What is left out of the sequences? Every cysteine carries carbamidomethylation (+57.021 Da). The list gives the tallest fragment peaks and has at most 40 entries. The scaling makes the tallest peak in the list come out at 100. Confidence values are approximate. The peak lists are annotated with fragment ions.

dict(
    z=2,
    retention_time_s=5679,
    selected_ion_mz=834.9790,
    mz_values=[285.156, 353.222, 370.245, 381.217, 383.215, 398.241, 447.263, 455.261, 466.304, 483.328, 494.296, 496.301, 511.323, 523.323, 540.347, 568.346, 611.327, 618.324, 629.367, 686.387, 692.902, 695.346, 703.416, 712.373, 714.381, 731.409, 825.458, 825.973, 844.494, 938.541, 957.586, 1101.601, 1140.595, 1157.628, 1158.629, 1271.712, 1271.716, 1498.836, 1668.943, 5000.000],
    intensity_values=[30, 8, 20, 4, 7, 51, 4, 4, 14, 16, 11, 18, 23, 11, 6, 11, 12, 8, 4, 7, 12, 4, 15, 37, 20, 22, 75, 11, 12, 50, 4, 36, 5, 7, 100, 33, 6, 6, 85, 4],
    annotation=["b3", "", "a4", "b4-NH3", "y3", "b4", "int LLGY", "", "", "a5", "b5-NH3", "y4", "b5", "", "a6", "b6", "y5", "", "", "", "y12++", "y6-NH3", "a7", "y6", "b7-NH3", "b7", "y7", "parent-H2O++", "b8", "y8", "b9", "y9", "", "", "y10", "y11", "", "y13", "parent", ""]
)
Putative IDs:
#1 GLNLLGYILTDIAHR: secure, 99%
Modified residues: none | Calculated mass: 1667.9359 Da | Bond coverage: 11 of 14 | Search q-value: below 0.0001 | Measured neutral mass: 1667.943 Da | Order not shown by the fragments: G1-L2, A13-R15

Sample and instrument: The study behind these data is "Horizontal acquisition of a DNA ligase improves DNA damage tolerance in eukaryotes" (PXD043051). The sample under study is from Adineta vaga. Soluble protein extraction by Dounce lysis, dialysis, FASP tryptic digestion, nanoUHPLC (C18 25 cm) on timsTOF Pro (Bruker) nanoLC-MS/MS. The digesting enzyme was trypsin. Acquired on timsTOF Pro.